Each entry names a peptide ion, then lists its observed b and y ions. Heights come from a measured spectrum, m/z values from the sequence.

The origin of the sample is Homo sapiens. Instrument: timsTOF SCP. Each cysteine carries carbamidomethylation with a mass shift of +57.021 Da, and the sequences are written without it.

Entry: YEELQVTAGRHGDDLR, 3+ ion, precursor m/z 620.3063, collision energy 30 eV
288.203, Intensität 36 = y2
293.113, Intensität 41 = b2
403.230, Intensität 35 = y3
422.156, Intensität 55 = b3
498.752, Intensität 84 = y9++
535.240, Intensität 32 = b4
549.276, Intensität 53 = y10++
598.810, Intensität 68 = y11++
662.839, Intensität 100 = y12++
663.298, Intensität 21 = b5
719.381, Intensität 52 = y13++
762.367, Intensität 20 = b6
783.903, Intensität 63 = y14++
786.358, Intensität 30 = b14++
848.424, Intensität 48 = y15++

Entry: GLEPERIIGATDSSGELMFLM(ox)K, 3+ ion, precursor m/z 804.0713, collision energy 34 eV
294.148, Intensität 47 = y2
407.232, Intensität 52 = y3
518.793, Intensität 100 = b10++
526.251, Intensität 33 = b5
554.301, Intensität 43 = y4
579.780, Intensität 71 = y10++
637.294, Intensität 55 = y11++
682.352, Intensität 50 = b6
685.341, Intensität 46 = y5
713.862, Intensität 50 = b14++
795.436, Intensität 47 = b7
798.425, Intensität 73 = y6
806.894, Intensität 58 = b16++
863.436, Intensität 32 = b17++
864.931, Intensität 59 = y16++
965.541, Intensität 43 = b9
984.489, Intensität 35 = y8
1002.491, Intensität 15 = b19++
1056.029, Intensität 47 = y19++
1071.521, Intensität 38 = y9
1120.551, Intensität 69 = y20++
1252.653, Intensität 38 = b12

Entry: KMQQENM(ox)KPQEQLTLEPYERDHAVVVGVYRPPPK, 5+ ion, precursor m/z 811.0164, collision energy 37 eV
438.271, Intensität 58 = y4
506.801, Intensität 69 = y9++
594.372, Intensität 36 = y5
645.302, Intensität 82 = b5
757.436, Intensität 81 = y6
815.390, Intensität 100 = b13++
856.504, Intensität 35 = y7
865.914, Intensität 76 = b14++
913.525, Intensität 64 = y8
1012.594, Intensität 52 = y9
1111.662, Intensität 64 = y10

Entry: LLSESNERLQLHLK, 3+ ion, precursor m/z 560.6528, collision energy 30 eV
227.175, Intensität 30 = b2
260.197, Intensität 9 = y2
314.207, Intensität 40 = b3
397.256, Intensität 53 = y3
454.295, Intensität 30 = y7++
510.340, Intensität 21 = y4
575.838, Intensität 22 = y9++
619.354, Intensität 53 = y10++
638.398, Intensität 29 = y5
644.325, Intensität 15 = b6
683.875, Intensität 22 = y11++
710.881, Intensität 12 = b12++
727.392, Intensität 100 = y12++
751.482, Intensität 18 = y6
783.934, Intensität 31 = y13++
1036.626, Intensität 20 = y8

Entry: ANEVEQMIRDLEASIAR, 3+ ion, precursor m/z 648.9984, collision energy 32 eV
246.156, Intensität 89 = y2
315.130, Intensität 8 = b3
414.198, Intensität 100 = b4
446.272, Intensität 49 = y4
515.786, Intensität 94 = y9++
517.309, Intensität 38 = y5
572.328, Intensität 82 = y10++
637.848, Intensität 80 = y11++
646.352, Intensität 80 = y6
701.877, Intensität 75 = y12++
766.398, Intensität 86 = y13++
802.340, Intensität 90 = b7
815.933, Intensität 96 = y14++
874.463, Intensität 84 = y8
880.454, Intensität 82 = y15++

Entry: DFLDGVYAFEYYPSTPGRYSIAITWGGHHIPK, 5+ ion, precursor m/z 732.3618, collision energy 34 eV
263.103, Intensität 34 = b2
357.250, Intensität 65 = y3
376.187, Intensität 75 = b3
466.248, Intensität 89 = y8++
491.214, Intensität 7 = b4
494.309, Intensität 26 = y4
516.772, Intensität 100 = y9++
548.235, Intensität 29 = b5
573.314, Intensität 38 = y10++
608.833, Intensität 65 = y11++
647.304, Intensität 38 = b6
745.410, Intensität 49 = y7
810.367, Intensität 51 = b7
881.404, Intensität 39 = b8
931.490, Intensität 14 = y8
945.510, Intensität 49 = y17++
1032.537, Intensität 57 = y9
1157.515, Intensität 35 = b10

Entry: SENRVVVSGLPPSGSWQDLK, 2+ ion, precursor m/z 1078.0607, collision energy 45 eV
260.197, Intensität 98 = y2
503.282, Intensität 81 = y4
685.363, Intensität 100 = b6
689.362, Intensität 28 = y5
784.431, Intensität 28 = b7
833.415, Intensität 54 = y7
1041.569, Intensität 39 = b10
1114.553, Intensität 49 = y10